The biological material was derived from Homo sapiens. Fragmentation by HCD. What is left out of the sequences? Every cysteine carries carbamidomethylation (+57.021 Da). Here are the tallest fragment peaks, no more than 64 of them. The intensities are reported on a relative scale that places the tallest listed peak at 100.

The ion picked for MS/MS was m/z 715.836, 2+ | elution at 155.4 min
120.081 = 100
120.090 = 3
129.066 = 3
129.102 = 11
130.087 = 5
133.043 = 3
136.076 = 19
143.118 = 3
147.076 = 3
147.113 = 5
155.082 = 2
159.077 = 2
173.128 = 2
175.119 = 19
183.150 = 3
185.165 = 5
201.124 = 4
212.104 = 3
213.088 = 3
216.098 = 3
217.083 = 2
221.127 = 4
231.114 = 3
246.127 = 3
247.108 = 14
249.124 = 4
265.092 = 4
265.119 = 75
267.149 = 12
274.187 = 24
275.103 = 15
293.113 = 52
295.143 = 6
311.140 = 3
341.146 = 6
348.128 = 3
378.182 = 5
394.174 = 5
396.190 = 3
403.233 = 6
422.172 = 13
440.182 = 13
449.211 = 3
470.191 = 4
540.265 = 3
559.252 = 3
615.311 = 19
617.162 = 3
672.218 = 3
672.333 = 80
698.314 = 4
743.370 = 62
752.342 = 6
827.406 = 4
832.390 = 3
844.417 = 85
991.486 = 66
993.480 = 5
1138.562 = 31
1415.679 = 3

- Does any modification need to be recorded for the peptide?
  No reportable modification.

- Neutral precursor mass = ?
  Take the m/z, subtract 1.00728, multiply what remains by 2, and you get 1429.657 Da.

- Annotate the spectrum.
  y1 +R: 175.12
y2 +V: 274.19
y3 +E: 403.23
y5 +PD: 615.31
y6 +G: 672.33
y7 +A: 743.37
y8 +T: 844.42
y9 +F: 991.49
y10 +F: 1138.56
b2 +EY: 293.11
b3 +F: 440.18
b2-H2O: 275.10
b3-H2O: 422.17
a2: 265.12
int. AG: 129.07
int. GP: 155.08
int. PD: 213.09
int. FT-CO: 221.13
int. FT-H2O: 231.11
int. FT: 249.12
int. FF-CO: 267.15
int. FF: 295.14
int. YF: 311.14
int. AGPD: 341.15
int. FFT-H2O: 378.18
int. FFT: 396.19
int. YFFT: 559.25
immonium F: 120.08
immonium Y: 136.08

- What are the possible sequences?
  1. EYFFTAGPDEVR - 0.99

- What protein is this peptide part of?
  Obg-like ATPase 1 (OLA1, Q9NTK5), residues 306 to 317.

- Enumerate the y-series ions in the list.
  y1, y2, y3, y5, y6, y7, y8, y9 and y10.

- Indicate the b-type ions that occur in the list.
  b2 and b3.